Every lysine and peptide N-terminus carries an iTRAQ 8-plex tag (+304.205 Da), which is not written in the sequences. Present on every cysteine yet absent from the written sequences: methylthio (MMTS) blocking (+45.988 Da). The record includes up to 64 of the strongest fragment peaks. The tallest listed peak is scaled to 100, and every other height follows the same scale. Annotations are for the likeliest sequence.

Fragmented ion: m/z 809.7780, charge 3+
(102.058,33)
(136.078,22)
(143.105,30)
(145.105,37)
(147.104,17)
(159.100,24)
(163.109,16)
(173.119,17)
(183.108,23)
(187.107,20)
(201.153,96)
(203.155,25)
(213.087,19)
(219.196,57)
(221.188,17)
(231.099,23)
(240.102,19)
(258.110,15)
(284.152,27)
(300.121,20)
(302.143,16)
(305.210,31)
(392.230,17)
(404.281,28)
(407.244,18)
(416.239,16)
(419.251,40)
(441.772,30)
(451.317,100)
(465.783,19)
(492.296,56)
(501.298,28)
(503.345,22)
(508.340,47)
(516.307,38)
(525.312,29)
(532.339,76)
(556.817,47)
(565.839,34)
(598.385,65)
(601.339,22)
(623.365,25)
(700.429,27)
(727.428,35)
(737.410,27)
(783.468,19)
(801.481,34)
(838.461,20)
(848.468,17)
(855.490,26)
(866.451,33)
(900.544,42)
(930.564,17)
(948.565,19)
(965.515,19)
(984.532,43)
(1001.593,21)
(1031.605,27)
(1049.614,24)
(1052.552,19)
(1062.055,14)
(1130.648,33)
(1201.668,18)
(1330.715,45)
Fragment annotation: 305.21 = intact tag; 419.25 = b1; 451.32 = y1; 532.34 = b2; 598.39 = y2; 700.43 = b4; 727.43 = y3; 783.47 = b5-H2O; 801.48 = b5; 838.46 = y4-NH3; 855.49 = y4; 900.54 = b6; 984.53 = y5; 1001.59 = b7; 1130.65 = b8; 1201.67 = b9; 1330.72 = b10
Sequence: NLPATVTEAEIEQEFK
ID confidence: 0.99
Next best: n/a
PTMs: only the fixed ones | Formula: C94[13C]14H175N25[15N]2O35 | Theoretical neutral mass: 2426.3154 Da | Explained intensity: 35%

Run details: The study's record names Lupinus albus and Lupinus mutabilis. Sample conditions: material: embryonic axes; time: 96 h in vitro culture; medium: Heller medium. Protease used: trypsin. Which instrument? Q Exactive.